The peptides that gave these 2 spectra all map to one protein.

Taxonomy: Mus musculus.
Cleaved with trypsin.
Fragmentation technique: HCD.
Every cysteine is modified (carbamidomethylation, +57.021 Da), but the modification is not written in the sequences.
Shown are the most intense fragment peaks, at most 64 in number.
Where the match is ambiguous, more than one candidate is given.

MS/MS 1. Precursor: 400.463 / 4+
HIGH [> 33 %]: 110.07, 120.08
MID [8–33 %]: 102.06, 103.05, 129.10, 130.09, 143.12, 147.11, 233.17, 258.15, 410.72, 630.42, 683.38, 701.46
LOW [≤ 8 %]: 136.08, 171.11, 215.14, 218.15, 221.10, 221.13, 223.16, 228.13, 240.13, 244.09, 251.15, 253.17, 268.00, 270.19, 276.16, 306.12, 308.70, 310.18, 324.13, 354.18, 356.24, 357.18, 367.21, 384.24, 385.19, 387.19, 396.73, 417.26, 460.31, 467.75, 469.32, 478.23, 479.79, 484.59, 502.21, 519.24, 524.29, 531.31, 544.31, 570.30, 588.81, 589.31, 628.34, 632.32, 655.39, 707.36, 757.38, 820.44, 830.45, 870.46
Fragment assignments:
mz,ion
102.06,imm E
110.07,imm H
120.08,imm F
129.10,y1-H2O
130.09,y1-NH3
147.11,y1
223.16,int(HI-CO)
233.17,a2
244.09,int(NE)
251.15,int(HI)
258.15,y2-H2O
270.19,int(IR)
276.16,y2
306.12,int(GEH-H2O)
324.13,int(GEH)
357.18,int(INE)
384.24,int(IRN)
385.19,y6^2+
387.19,y3-H2O
417.26,b3
478.23,y8^2+
484.59,y12^3+
502.21,y4-NH3
519.24,y4
531.31,b4
589.31,b10-NH3^2+
632.32,y5
830.45,b7
Proposed sequence: FIRNIGEHINEEK, probability 99%
Apparently also in the isolation window: VAGILTVK, 2+, precursor 400.77. Ions: b2 171.11, b3 228.13, y4 460.31, y6 630.42, y7 701.46

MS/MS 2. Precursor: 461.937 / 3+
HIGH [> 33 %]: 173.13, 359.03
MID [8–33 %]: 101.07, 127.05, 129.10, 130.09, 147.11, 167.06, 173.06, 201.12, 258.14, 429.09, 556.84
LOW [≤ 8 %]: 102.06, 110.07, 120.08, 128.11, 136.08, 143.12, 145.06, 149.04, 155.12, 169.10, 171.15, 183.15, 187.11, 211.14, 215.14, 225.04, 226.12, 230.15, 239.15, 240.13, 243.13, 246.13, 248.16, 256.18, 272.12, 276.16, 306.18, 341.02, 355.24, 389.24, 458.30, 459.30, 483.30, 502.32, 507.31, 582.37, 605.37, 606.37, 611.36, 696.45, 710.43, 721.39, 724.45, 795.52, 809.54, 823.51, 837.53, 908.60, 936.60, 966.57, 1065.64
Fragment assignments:
mz,ion
101.07,imm Q
102.06,imm E
129.10,y1-H2O
130.09,y1-NH3
145.06,a2
147.11,y1
173.06,b2
258.14,y2-H2O
272.12,b3
276.16,y2
355.24,int(VVR)
389.24,y3
483.30,int(VRVQ)
502.32,y4
507.31,y8^2+
556.84,y9^2+
606.37,y10^2+
Proposed sequence: GDVVRVQQLLEK, probability 99%

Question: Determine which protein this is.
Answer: 2-5A-dependent ribonuclease (Rnasel, Q05921).

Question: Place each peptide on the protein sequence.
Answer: GDVVRVQQLLEK (36-47), FIRNIGEHINEEK (664-676).

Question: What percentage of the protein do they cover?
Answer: Together they cover 25 out of 735 residues (3%).